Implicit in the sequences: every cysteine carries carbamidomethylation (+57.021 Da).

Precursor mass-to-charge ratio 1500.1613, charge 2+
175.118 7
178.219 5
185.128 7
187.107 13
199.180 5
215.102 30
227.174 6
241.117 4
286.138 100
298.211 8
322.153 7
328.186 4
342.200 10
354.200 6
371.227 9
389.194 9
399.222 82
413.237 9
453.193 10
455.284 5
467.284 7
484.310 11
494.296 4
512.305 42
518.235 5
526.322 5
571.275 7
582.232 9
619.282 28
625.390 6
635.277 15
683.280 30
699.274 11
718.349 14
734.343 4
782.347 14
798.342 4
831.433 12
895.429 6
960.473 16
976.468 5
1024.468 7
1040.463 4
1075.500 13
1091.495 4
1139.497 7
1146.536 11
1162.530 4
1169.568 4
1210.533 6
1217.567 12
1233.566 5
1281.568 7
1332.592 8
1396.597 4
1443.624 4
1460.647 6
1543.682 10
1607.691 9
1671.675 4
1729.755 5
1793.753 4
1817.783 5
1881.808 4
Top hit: DVALLIDGEESWM[Oxidation]QDAADELVTEMM[Oxidation]R - very likely; else DVALLIDGEESWM[Oxidation]QDAADELVTEM[Oxidation]MR - long shot
Precursor error: -5.5 ppm
Share of listed intensity explained: 81%
Taxon: Flavobacterium johnsoniae
Neutral mass: 2998.308 Da
Residues whose order the peaks leave open: D1-V2, D7-W12, M13-Q14
What each peak is, assuming the first: 175.118 is y1 | 185.128 is AL internal | 187.107 is a2 | 199.180 is LL-CO internal | 215.102 is b2 | 227.174 is LL internal | 286.138 is b3 | 298.211 is ALL internal | 322.153 is y2 | 342.200 is LID internal | 371.227 is a4 | 389.194 is y3-CH4SO | 399.222 is b4 | 453.193 is y3 | 455.284 is LLID internal | 484.310 is a5 | 494.296 is b5-H2O | 512.305 is b5 | 518.235 is y4-CH4SO | 582.232 is y4 | 619.282 is y5-CH4SO | 625.390 is b6 | 683.280 is y5 | 718.349 is y6-CH4SO | 782.347 is y6 | 831.433 is y7-CH4SO | 895.429 is y7 | 960.473 is y8-CH4SO | 1024.468 is y8 | 1075.500 is y9-CH4SO | 1139.497 is y9 | 1146.536 is y10-CH4SO | 1210.533 is y10 | 1217.567 is y11-CH4SO | 1281.568 is y11 | 1332.592 is y12-CH4SO | 1396.597 is y12 | 1607.691 is y14-CH4SO | 1671.675 is y14

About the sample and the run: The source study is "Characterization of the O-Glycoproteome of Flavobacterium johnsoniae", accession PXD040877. The origin of the sample is Flavobacterium johnsoniae UW101. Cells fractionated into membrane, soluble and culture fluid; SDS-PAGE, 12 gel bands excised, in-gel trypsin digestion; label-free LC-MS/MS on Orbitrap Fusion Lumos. Experimental condition: strain: UW101; material: soluble fraction; extract: SDS-PAGE gel bands, trypsin digest. The peptides come from proteins digested with trypsin. Acquisition was done on Orbitrap Fusion Lumos.